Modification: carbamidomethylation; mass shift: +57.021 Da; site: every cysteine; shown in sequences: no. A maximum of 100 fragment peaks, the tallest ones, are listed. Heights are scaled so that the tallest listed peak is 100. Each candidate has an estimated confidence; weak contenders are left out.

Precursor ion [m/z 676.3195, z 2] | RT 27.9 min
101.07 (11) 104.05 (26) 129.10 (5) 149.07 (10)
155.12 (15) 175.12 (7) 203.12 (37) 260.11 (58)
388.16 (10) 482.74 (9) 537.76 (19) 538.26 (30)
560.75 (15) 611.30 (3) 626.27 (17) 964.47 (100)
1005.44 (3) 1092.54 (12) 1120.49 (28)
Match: MQQPAANGHGNAR, 90%
Theoretical neutral mass: 1350.6211 Da
Mass error: +2.5 ppm
Protein match: Carboxylesterase (estC, Q88NS7)
Protein positions: 257-269
Order not fixed by the main ion series: M1-Q2, P4-N7, G8-A12
Matched peaks:
y1: 175.12
y6: 611.30
y10: 964.47
y10(2+): 482.74
y11: 1092.54
b2: 260.11
b3: 388.16
y11-NH3(2+): 538.26
Imm-Q: 101.07
Imm-M: 104.05

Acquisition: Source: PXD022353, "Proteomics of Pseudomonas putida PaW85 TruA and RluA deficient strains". Sample: Pseudomonas putida KT2440. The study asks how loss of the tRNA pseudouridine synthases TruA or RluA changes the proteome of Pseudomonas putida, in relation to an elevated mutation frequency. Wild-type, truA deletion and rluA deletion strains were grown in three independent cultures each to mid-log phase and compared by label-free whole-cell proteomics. The sample: strain: PaW85 (KT2440 isogenic); material: whole cells; genotype: rluA deletion; medium: M9 glucose + casamino acids; time: mid-log phase. Protease for the digest: trypsin. The data come from LTQ Orbitrap XL.